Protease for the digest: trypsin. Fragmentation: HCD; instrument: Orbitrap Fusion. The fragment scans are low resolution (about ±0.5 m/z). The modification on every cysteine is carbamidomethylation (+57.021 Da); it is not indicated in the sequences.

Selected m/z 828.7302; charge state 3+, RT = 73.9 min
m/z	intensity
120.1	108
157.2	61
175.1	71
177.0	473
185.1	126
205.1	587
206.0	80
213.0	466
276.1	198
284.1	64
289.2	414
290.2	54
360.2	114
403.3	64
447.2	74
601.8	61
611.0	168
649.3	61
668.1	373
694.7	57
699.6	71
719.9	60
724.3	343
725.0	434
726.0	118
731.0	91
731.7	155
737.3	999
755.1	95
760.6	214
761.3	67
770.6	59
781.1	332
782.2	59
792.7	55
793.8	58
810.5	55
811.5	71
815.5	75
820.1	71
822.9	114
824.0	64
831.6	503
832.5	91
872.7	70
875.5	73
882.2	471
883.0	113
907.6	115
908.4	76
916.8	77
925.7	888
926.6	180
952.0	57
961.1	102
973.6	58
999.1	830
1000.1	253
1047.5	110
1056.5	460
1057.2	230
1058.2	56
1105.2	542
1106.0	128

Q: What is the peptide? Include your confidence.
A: GFAPDFSTTLLNGREQTSTGDNR (almost certain, 99%)

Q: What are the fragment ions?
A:
175.1	y1 +R
289.2	y2 +N
649.3	y6
611.0	y11++
668.1	y12++ +N
724.3	y13++ +L
781.1	y14++ +L
831.6	y15++ +T
882.2	y16++ +T
925.7	y17++ +S
999.1	y18++ +F
1056.5	y19++ +D
1105.2	y20++ +P
737.3	y20+++
205.1	b2 +GF
276.1	b3 +A
157.2	y1-H2O
601.8	y11-H2O++
1047.5	y19-H2O++
177.0	a2
120.1	imm. F

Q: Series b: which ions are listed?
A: b2 and b3.

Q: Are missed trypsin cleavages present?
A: Missed sites: 1, after R14.